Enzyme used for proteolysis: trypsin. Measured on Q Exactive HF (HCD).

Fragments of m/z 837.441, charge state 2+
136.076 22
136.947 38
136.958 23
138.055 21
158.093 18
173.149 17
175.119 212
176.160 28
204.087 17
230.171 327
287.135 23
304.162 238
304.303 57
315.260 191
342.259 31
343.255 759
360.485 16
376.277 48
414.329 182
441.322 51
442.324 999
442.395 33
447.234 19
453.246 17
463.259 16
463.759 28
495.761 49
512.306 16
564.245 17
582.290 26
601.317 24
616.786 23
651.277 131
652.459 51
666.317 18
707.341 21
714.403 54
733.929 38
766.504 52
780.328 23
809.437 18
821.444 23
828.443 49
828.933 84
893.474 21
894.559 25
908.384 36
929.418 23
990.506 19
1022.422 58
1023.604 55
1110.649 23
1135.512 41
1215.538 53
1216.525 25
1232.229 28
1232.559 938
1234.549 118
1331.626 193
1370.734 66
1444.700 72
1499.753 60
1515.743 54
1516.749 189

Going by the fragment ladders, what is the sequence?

Taking the precursor at m/z 837.441 with its charge of 2+, we get a neutral mass of 1672.867 Da.

Take water plus a proton (19.018) as the start and read the y series from the C-terminus:
y1 175.119: +156.101 = R
y2 304.162: +129.043 = E
y4 564.245: +260.083 = a gap (could be E + M, in either order)
y5 651.277: +87.032 = S
y7 908.384: +257.107 = a gap (could be A + W, or E + Q, in either order)
y8 1022.422: +114.038 = N
y9 1135.512: +113.090 = L/I
y10 1232.559: +97.047 = P
y11 1331.626: +99.067 = V
MH+ - last y ion: 342.25 = L/I with the terminal +229.16

b series from the N-terminal end, starting value H+ (1.007):
b1 343.255: +342.248 = L/I with the terminal +229.16
b2 442.324: +99.069 = V
b4 652.459: +210.135 = a gap (could be L/I + P, in either order)
b5 766.504: +114.045 = N
b6 894.559: +128.055 = Q
b7 1023.604: +129.045 = E
b(n) 1499.753: +476.149 = a stretch of undetermined residues
Step from the last b ion to MH+ less water: 156.11 = R

From these steps alone: [+229.1629]-LVPLNQES(260.083 Da)ER. I and L are not distinguished.

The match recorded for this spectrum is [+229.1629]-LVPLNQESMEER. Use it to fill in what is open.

260.083: ME, 260.083 by calculation
The whole peptide comes to 1672.866 Da, against 1672.867 measured.

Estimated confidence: very strong
Fragment assignments:
m/z 175.119: y1 +R
m/z 304.162: y2 +E
m/z 564.245: y4 +ME
m/z 651.277: y5 +S
m/z 908.384: y7 +QE
m/z 1022.422: y8 +N
m/z 1135.512: y9 +L
m/z 1232.559: y10 +P
m/z 616.786: y10++
m/z 1331.626: y11 +V
m/z 666.317: y11++
m/z 343.255: b1 +[+229.1629]-L
m/z 442.324: b2 +V
m/z 652.459: b4 +PL
m/z 766.504: b5 +N
m/z 894.559: b6 +Q
m/z 1023.604: b7 +E
m/z 1499.753: b11
m/z 158.093: y1-NH3
m/z 287.135: y2-NH3
m/z 1215.538: y10-NH3
m/z 315.260: a1
m/z 414.329: a2
m/z 828.443: precursor-H2O++
m/z 828.933: precursor-NH3++
m/z 453.246: internal PLNQ
m/z 582.290: internal PLNQE
m/z 230.171: tag ion